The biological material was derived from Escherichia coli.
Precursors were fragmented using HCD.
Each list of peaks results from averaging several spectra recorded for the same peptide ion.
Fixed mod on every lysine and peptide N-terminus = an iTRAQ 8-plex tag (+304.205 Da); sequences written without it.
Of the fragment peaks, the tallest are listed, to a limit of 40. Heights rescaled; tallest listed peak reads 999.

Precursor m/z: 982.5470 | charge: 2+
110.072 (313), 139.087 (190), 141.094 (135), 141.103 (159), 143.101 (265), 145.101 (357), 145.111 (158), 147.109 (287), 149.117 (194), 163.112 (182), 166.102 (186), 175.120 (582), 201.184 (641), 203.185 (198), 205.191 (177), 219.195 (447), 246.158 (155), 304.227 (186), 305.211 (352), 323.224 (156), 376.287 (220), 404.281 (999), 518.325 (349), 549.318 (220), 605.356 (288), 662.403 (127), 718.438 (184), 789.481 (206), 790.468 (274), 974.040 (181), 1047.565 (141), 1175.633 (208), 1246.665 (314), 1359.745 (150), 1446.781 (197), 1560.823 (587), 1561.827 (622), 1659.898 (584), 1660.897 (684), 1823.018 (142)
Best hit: VNSLAQQEQLGFVAR 0.99
Modified residues: only the fixed ones
Formula: C79[13C]7H142N25[15N]O26
Species: Escherichia coli
Residues the ladder does not order: Q7-E8, G11-V13
Assignments:
y(1) 175.120
y(2) 246.158
y(5) 549.318
y(6) 662.403
y(7) 790.468
y(9) 1047.565
y(10) 1175.633
y(11) 1246.665
y(12) 1359.745
y(13) 1446.781
y(14) 1560.823
b(1) 404.281
b(2) 518.325
b(3) 605.356
b(4) 718.438
b(5) 789.481
a(1) 376.287
parent-NH3 2+ 974.040
cleaved tag 305.211
y(14) iso1 1561.827